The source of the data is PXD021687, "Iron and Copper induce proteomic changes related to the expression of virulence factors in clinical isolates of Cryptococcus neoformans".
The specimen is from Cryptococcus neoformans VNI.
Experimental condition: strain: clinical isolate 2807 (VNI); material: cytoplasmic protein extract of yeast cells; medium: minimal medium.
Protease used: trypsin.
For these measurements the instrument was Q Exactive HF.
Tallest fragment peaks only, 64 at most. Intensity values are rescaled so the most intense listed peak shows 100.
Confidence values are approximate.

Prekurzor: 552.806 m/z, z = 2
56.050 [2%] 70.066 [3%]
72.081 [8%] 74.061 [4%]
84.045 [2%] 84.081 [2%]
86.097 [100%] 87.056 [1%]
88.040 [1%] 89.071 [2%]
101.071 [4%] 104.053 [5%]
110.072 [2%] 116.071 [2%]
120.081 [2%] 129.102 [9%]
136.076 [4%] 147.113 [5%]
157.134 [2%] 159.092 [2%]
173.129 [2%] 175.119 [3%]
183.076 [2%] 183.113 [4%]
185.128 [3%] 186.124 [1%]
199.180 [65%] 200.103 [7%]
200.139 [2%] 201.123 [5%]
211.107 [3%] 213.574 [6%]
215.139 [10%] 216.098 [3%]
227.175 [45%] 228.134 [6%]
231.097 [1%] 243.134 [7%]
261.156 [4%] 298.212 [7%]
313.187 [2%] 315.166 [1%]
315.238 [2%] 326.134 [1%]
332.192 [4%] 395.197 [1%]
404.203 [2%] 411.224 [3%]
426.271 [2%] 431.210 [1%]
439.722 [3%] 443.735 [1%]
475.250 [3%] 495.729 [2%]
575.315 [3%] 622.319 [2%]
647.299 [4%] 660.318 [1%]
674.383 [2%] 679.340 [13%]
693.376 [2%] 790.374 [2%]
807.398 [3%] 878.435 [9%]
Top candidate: ILAQGFE[+14.0157]ANK - 0.90
Modifications: methylation on E7 | Share of listed intensity explained: 73% | Cleavages seen: 8 of 9 | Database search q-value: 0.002 | Species: Cryptococcus neoformans | Residues the ladder does not order: none
Identified fragments: imm L/I 86.097 | a_2 199.180 | b_2 227.175 | y_6 679.340 | y_8 878.435 | y_1-H2O 129.102 | b_3 298.212 | int AQ 200.103 | y_1 147.113 | y_3 332.192 | y_2 261.156 | imm Q 101.071 | y_7 807.398 | int LA 185.128 | y_4 475.250 | y_8^2+ 439.722 | y_5 622.319 | int LAQ 313.187 | imm K-NH3 84.081 | int LA-CO 157.134 | y_7^2+ 404.203 | b_4 426.271 | imm F 120.081 | imm Q-NH3 84.045 | y_7-NH3 790.374 | y_8-NH3^2+ 431.210 | imm N 87.056 | y_3-NH3 315.166 | y_7-H2O^2+ 395.197